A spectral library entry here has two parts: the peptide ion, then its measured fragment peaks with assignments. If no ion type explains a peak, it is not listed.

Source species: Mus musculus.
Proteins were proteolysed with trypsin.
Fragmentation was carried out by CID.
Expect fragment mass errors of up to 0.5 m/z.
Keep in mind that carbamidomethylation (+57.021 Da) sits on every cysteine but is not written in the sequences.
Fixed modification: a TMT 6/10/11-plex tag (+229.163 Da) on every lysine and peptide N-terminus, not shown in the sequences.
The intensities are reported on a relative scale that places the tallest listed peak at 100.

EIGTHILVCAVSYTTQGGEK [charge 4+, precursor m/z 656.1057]
376.2  75 <y1>
505.1  39 <y2>
562.3  69 <y3>
563.3  20 <y3 13C>
650.0  25 <y10^2>
662.4  27 <b10^2>
712.0  100 <b11^2>
755.5  49 <b12^2>
828.2  52 <b13-18^2>
837.0  37 <b13^2>
887.6  57 <b14^2>
Posterior probability: 0.99

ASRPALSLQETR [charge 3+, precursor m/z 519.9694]
272.8  4 <b3^2>
276.2  27 <y2>
508.1  4 <y9^2>
514.1  8 <precursor-18^3>
577.5  8 <b9^2>
642.0  100 <b10^2>
692.5  9 <b11^2>
733.2  3 <y6>
Posterior probability: 0.99

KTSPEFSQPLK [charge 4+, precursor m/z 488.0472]
293.8  71 <y3^2>
357.7  3 <y4^2>
376.2  14 <y1>
377.1  2 <y1 13C>
472.3  5 <y2-17>
501.3  18 <b5^2>
574.9  35 <b6^2>
586.2  59 <y3>
609.3  7 <b7-18^2>
618.3  13 <b7^2>
682.4  100 <b8^2>
Posterior probability: 0.99